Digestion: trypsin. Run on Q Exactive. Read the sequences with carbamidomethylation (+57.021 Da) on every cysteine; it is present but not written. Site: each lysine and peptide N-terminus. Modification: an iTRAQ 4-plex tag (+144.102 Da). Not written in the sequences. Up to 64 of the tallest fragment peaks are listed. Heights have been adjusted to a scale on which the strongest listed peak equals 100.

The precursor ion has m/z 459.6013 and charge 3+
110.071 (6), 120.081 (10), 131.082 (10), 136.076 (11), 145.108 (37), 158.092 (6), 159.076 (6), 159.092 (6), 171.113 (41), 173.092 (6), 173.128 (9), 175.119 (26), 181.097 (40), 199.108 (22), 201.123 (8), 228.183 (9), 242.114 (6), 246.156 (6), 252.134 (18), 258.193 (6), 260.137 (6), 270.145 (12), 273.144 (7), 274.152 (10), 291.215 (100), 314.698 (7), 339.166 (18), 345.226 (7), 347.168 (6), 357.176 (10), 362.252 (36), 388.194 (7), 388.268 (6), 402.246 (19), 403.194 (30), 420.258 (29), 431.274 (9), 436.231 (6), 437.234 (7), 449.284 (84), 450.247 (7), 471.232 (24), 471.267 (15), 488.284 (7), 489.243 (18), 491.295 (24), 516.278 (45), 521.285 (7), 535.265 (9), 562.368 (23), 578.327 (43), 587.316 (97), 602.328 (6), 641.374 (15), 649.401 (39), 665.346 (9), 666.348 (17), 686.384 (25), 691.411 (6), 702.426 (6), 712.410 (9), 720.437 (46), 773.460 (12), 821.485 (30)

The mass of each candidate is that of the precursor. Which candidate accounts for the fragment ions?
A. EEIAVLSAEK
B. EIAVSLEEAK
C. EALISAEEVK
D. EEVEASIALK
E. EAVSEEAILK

A
Series b and y, matched ions: 10 for A, 4 for B, 2 for C, 3 for D and 2 for E.

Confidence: firm, 99%
Ions assigned: 291.215 -> y1 | 420.258 -> y2 | 491.295 -> y3 | 578.327 -> y4 | 691.411 -> y5 | 274.152 -> b1 | 403.194 -> b2 | 516.278 -> b3 | 587.316 -> b4 | 686.384 -> b5 | 402.246 -> y2-H2O | 773.460 -> y6-NH3 | 246.156 -> a1 | 488.284 -> a3 | 145.108 -> tag ion